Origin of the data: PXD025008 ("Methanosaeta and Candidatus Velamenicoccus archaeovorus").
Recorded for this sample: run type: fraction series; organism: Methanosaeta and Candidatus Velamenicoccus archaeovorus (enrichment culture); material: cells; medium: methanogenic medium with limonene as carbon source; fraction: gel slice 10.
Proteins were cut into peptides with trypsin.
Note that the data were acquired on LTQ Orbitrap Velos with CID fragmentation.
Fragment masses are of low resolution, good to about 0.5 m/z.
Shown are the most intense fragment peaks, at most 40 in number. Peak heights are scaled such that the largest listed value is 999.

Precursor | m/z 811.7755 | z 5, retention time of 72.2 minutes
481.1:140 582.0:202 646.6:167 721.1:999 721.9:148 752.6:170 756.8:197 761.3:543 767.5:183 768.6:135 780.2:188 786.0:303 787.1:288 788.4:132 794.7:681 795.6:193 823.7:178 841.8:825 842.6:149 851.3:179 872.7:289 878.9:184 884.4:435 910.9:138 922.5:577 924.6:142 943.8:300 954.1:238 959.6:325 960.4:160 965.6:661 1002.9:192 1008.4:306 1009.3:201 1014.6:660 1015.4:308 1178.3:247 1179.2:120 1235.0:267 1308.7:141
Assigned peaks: y9 at 1014.6; y13 2+ at 721.1; y14 2+ +F at 794.7; y15 2+ +L at 851.3; y17 2+ +NA at 943.8; y23 3+ at 841.8; y25 3+ +NQ at 922.5; y26 3+ +E at 965.6; b7 at 884.4; b9 2+ +MF at 582.0; b10 2+ +E at 646.6; b12 2+ +NQ at 767.5; b20 2+ at 1178.3; b20 3+ at 786.0; b21 2+ +L at 1235.0; b21 3+ at 823.7; b22 3+ +F at 872.7; y7-H2O at 788.4
Match: NYHAWDPMFENQTN(deam)GHIINALFPQSNAHNIDLM(ox)GK [possible, 40%]; else NYHAWDPMFENQTNGHIINALFPQSNAHN(deam)IDLM(ox)GK [unlikely, 10%]; else NYHAWDPMFENQTNGHIINALFPQSN(deam)AHNIDLM(ox)GK [unlikely, 10%]; else NYHAWDPMFEN(deam)QTNGHIINALFPQSNAHNIDLM(ox)GK [unlikely, 5%]
Measured neutral mass: 4053.841 Da